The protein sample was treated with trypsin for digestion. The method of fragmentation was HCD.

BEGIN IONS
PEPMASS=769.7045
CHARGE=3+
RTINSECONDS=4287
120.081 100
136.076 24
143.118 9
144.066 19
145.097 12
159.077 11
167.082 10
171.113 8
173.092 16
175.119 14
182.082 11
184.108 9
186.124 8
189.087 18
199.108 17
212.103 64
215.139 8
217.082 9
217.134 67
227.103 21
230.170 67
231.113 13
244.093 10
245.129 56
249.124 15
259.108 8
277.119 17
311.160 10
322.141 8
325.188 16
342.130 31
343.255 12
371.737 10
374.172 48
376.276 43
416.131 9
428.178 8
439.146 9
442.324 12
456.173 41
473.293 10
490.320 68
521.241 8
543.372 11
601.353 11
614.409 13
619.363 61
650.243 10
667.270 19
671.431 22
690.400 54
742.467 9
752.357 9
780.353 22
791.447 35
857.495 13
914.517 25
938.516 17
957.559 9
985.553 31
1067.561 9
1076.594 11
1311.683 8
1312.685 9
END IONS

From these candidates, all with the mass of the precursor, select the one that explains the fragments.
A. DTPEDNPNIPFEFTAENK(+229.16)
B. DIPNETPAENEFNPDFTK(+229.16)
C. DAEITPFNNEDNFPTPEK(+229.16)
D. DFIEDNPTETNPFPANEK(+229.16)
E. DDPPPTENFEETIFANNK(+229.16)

A (DTPEDNPNIPFEFTAENK(+229.16)). Matched b and y ions: 9 for A, 1 for B, 1 for C, 3 for D and 2 for E.

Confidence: very high, 99%
Peak labels:
ion	m/z
imm(F)	120.081
y2	490.320
tag ion	230.170
y3	619.363
y4	690.400
int(PFE)	374.172
y1	376.276
int(PEDN)	456.173
y5	791.447
int(PED)	342.130
int(PEDNPN)	667.270
a2	189.087
y6	938.516
int(PNI)	325.188
y3-H2O	601.353
y2-NH3	473.293
y9 isotope	1312.685
y7	1067.561
b2	217.082
int(PFEF)	521.241
y9	1311.683